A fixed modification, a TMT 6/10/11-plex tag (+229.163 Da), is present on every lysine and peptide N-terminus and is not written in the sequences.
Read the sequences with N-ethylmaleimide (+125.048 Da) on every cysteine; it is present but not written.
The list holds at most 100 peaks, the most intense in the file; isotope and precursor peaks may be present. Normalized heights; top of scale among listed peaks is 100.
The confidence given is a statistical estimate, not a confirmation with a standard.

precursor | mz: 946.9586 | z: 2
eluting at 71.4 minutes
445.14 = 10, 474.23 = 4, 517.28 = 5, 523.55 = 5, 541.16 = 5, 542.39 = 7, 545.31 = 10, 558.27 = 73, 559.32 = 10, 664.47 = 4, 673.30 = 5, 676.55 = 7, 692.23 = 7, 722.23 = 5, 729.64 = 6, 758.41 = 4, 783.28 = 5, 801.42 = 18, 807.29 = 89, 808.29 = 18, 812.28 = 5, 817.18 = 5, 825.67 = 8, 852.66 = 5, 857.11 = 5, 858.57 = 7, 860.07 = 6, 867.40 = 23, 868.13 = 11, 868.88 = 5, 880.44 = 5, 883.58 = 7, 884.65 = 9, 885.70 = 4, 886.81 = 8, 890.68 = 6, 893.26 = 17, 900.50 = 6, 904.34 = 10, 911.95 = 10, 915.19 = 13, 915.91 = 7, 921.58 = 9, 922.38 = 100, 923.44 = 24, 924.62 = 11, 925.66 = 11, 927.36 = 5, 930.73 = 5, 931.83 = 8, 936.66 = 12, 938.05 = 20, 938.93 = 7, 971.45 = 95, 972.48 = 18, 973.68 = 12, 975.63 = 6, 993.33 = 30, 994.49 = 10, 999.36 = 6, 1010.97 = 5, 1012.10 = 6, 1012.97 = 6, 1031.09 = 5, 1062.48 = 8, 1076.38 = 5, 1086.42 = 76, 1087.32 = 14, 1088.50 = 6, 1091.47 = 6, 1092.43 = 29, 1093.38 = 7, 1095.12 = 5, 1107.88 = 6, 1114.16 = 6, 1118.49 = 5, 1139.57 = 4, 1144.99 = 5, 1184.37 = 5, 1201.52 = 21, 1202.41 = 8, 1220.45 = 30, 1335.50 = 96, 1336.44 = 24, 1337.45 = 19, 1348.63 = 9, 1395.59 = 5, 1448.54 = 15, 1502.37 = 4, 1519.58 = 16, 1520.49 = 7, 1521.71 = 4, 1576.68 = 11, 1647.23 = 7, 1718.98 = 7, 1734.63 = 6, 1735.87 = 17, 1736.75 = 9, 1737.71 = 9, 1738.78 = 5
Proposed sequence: SCFDDAVQDIAQAR
Confidence in the match: secure
Calculated mass: 1891.8937 Da
Share of listed intensity explained: 66%
Cleavages seen: 11 of 13
Protein's organism: Mus musculus
Observed mass: 1891.903 Da
Order not fixed by the main ion series: Q12-R14
Peak annotations: 445.14 (y4) | 517.28 (a2) | 541.16 (y5-NH3) | 545.31 (b2) | 558.27 (y5) | 559.32 (y5 isotope) | 673.30 (y6) | 692.23 (b3) | 783.28 (y7-H2O) | 801.42 (y7) | 807.29 (b4) | 808.29 (b4 isotope) | 900.50 (y8) | 904.34 (b5-H2O) | 922.38 (b5) | 923.44 (b5 isotope) | 938.05 (precursor-H2O++) | 971.45 (y9) | 972.48 (y9 isotope) | 993.33 (b6) | 994.49 (b6 isotope) | 1086.42 (y10) | 1087.32 (y10 isotope) | 1092.43 (b7) | 1093.38 (b7 isotope) | 1201.52 (y11) | 1202.41 (y11 isotope) | 1220.45 (b8) | 1335.50 (b9) | 1336.44 (b9 isotope) | 1348.63 (y12) | 1448.54 (b10) | 1519.58 (b11) | 1520.49 (b11 isotope) | 1576.68 (y13)

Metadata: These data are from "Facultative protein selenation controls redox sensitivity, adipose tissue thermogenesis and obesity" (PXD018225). Sample organism: Mus musculus. The protein sample was treated with trypsin for digestion. Acquired on LTQ Orbitrap Velos with CID. Fragment masses are of low resolution, good to about 0.5 m/z.